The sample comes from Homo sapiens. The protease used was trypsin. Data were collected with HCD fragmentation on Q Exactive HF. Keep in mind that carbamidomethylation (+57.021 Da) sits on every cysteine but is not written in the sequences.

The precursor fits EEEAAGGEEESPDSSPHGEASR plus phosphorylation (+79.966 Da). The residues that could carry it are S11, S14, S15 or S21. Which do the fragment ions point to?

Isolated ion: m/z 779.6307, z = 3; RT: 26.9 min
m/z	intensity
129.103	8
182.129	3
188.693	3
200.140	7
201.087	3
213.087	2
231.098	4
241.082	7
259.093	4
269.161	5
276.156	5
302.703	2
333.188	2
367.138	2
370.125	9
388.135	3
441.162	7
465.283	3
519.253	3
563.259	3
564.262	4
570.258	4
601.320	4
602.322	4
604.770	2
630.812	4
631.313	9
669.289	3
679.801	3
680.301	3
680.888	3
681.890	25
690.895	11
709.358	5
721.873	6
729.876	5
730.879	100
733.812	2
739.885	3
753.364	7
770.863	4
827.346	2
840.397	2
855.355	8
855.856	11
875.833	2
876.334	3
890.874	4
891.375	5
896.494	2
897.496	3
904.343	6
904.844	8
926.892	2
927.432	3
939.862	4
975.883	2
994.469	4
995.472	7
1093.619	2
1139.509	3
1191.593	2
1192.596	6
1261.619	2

The site of modification is S11; the peptide is EEEAAGGEEES(ph)PDSSPHGEASR. y(11)++ at 570.258, y(9) at 927.432 and y(11) at 1139.509 will fit S11 but will not fit S14. The evidence from y(11)++ at 570.258, y(9) at 927.432 and y(11) at 1139.509 fits S11 and not S15. The ion evidence from y(5) at 519.253, y(11)++ at 570.258 and y(7) at 753.364 matches a modified S11 and not a modification on S21.

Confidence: confident
Fragment assignments: a(2) 231.098, b(2)-H2O 241.082, b(2) 259.093, y(3) 333.188, b(3)-H2O 370.125, b(3) 388.135, b(4)-H2O 441.162, y(5) 519.253, y(11)++ 570.258, y(12)-H3PO4++ 604.770, y(13)-H3PO4++ 669.289, y(14)-H3PO4++ 733.812, y(7) 753.364, y(8) 840.397, y(17)-H3PO4++ 855.355, y(17)-H3PO4++ 13C 855.856, y(16)++ 875.833, y(16)++ 13C 876.334, y(18)-H3PO4++ 890.874, y(18)-H3PO4++ 13C 891.375, y(17)++ 904.343, y(17)++ 13C 904.844, y(9) 927.432, y(18)++ 939.862, y(11) 1139.509